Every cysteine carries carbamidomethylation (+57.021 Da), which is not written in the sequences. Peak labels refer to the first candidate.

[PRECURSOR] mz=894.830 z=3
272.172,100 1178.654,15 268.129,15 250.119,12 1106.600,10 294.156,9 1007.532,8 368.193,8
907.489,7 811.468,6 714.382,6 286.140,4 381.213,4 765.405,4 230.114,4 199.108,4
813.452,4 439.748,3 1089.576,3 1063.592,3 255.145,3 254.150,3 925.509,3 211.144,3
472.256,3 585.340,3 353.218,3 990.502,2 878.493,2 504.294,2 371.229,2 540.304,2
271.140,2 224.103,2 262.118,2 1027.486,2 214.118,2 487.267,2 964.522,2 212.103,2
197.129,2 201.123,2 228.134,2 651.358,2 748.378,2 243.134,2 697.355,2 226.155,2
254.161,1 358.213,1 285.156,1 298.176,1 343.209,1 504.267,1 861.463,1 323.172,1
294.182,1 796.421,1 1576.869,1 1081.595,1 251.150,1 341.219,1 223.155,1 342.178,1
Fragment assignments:
- 272.172: y2+ +PR
- 811.468: y7+
- 925.509: y8+ +N
- 1081.595: y10+ +GV
- 1178.654: y11+ +P
- 1576.869: y15+
- 294.156: b2+ +[Carbamyl]-HI
- 504.294: b4+ +PI
- 651.358: b5+ +F
- 765.405: b6+ +N
- 878.493: b7+ +L
- 439.748: b7++
- 1007.532: b8+ +E
- 504.267: b8++
- 1106.600: b9+ +V
- 254.161: y2-H2O+
- 255.145: y2-NH3+
- 1063.592: y10-H2O+
- 748.378: b6-NH3+
- 861.463: b7-NH3+
- 990.502: b8-NH3+
- 1089.576: b9-NH3+
- 197.129: internal VP
- 199.108: internal PT
- 201.123: internal SL
- 211.144: internal IP
- 212.103: internal NP
- 214.118: internal VN
- 228.134: internal NL
- 243.134: internal LE
- 254.150: internal PGV
- 262.118: internal FN
- 268.129: internal PTS-H2O
- 271.140: internal GVN
- 286.140: internal PTS
- 298.176: internal VPT
- 358.213: internal PIF
- 368.193: internal PGVN
- 472.256: internal PIFN
- 540.304: internal PTILD
- 585.340: internal PIFNL
- 714.382: internal PIFNLE
Top candidate: [Carbamyl]-HIPIFNLEVPTSLPGVNPTILDPR
Est. probability: 90%
Molecular formula: C123H196N32O35 | Calculated mass: 2681.4541 Da | Intensity explained: 81% | Protein match: Phosphoenolpyruvate carboxykinase (ATP) (pckA, A0A191W0T9) | Location: 475-498 | Species: Vibrio anguillarum | Measured neutral mass: 2681.468 Da | Order taken from the database: H1-I2, P3-I4, P10-L13, G15-V16, P18-D22, P23-R24

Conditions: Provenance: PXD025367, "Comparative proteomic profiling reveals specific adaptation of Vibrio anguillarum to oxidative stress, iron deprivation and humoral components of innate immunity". Sample species: Vibrio anguillarum. The digestion used trypsin. Run on Q Exactive, fragmented with HCD.